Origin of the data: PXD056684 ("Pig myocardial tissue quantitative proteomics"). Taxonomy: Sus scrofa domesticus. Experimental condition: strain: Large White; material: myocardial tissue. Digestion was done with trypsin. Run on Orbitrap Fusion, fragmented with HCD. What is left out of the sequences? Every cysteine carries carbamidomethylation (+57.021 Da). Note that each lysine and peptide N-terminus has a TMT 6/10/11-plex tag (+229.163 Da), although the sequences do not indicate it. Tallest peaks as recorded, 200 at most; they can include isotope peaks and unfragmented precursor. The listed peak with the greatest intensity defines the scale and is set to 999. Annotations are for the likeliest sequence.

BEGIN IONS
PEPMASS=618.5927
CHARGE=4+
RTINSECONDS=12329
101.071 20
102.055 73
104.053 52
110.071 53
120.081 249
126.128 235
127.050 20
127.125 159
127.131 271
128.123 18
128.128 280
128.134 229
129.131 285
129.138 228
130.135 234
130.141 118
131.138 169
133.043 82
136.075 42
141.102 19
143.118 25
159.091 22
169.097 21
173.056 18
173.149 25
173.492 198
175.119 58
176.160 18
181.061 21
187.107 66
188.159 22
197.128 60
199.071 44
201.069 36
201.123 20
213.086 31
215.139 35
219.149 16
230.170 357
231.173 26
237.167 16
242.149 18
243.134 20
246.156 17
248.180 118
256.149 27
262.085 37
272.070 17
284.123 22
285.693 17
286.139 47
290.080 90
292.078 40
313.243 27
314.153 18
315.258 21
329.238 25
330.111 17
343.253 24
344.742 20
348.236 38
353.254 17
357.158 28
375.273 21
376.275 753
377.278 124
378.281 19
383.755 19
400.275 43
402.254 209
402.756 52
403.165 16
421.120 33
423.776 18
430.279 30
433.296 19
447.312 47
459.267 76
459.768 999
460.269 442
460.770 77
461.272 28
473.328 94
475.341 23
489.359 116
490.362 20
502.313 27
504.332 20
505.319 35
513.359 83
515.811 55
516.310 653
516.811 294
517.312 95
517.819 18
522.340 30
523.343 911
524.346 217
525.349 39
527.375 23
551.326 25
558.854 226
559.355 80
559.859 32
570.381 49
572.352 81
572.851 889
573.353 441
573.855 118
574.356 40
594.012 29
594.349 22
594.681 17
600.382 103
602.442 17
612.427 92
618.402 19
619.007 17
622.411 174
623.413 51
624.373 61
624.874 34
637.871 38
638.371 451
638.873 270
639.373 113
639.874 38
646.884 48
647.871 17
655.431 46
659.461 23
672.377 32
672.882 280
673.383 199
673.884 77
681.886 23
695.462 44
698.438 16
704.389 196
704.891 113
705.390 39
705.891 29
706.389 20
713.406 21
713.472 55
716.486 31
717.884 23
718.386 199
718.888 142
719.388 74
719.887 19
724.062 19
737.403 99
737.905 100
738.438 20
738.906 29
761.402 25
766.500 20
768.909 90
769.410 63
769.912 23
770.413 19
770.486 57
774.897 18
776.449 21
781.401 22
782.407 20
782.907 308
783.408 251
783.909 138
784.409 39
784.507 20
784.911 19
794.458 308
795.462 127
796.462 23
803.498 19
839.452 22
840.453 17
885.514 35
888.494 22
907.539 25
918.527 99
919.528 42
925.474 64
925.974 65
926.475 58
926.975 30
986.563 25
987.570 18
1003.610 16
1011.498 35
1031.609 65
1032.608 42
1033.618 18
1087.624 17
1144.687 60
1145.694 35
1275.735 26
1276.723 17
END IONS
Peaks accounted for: 102.055 [E immonium]; 104.053 [M immonium]; 120.081 [F immonium]; 126.128 [reporter]; 127.125 [reporter]; 127.131 [reporter]; 128.123 [reporter]; 128.128 [reporter]; 128.134 [reporter]; 129.131 [reporter]; 129.138 [reporter]; 130.135 [reporter]; 130.141 [reporter]; 131.138 [reporter]; 133.043 [C(cam) immonium]; 173.056 [int(GD)]; 215.139 [int(EI-CO)]; 230.170 [intact tag]; 231.173 [intact tag 13C]; 243.134 [int(EI)]; 262.085 [int(CE-CO)]; 272.070 [int(CE-H2O)]; 286.139 [int(IGD)]; 290.080 [int(CE)]; 292.078 [int(MC)]; 344.742 [b2^2+]; 376.275 [y1]; 377.278 [y1 13C]; 378.281 [y1 13C2]; 402.254 [b3^2+]; 402.756 [b3^2+ 13C]; 403.165 [int(CEI)]; 421.120 [int(MCE)]; 459.768 [b4^2+]; 460.269 [b4^2+ 13C]; 460.770 [b4^2+ 13C2]; 461.272 [b4^2+ 13C3]; 516.310 [b5^2+]; 516.811 [b5^2+ 13C]; 517.312 [b5^2+ 13C2]; 523.343 [y2]; 524.346 [y2 13C]; 525.349 [y2 13C2]; 572.851 [b6^2+]; 573.353 [b6^2+ 13C]; 573.855 [b6^2+ 13C2]; 574.356 [b6^2+ 13C3]; 622.411 [y3]; 623.413 [y3 13C]; 638.371 [b7^2+]; 638.873 [b7^2+ 13C]; 639.373 [b7^2+ 13C2]; 639.874 [b7^2+ 13C3]; 718.386 [b8^2+]; 718.888 [b8^2+ 13C]; 719.388 [b8^2+ 13C2]; 719.887 [b8^2+ 13C3]; 768.909 [y11-NH3^2+]; 769.410 [y11-NH3^2+ 13C]; 769.912 [y11-NH3^2+ 13C2]; 770.413 [y11-NH3^2+ 13C3]; 776.449 [y5-H2O]; 782.907 [b9^2+]; 783.408 [b9^2+ 13C]; 783.909 [b9^2+ 13C2]; 784.409 [b9^2+ 13C3]; 794.458 [y5]; 795.462 [y5 13C]; 796.462 [y5 13C2]; 803.498 [b3]; 839.452 [b10^2+]; 907.539 [y6]; 918.527 [b4]; 919.528 [b4 13C]; 925.474 [b12^2+]; 925.974 [b12^2+ 13C]; 926.475 [b12^2+ 13C2]; 926.975 [b12^2+ 13C3]; 1003.610 [a5]; 1031.609 [b5]; 1032.608 [b5 13C]; 1033.618 [b5 13C2]; 1144.687 [b6]; 1145.694 [b6 13C]; 1275.735 [b7]
Suggested sequence: TKDDIIMCEIGDVFK 0.99
Monoisotopic mass: 2470.3420 Da
Precursor mass error: -0.1 ppm
Matched intensity: 73%
Bond coverage: 12 of 14
Precursor neutral mass: 2470.342 Da
Order not shown by the fragments: T1-K2, G11-D12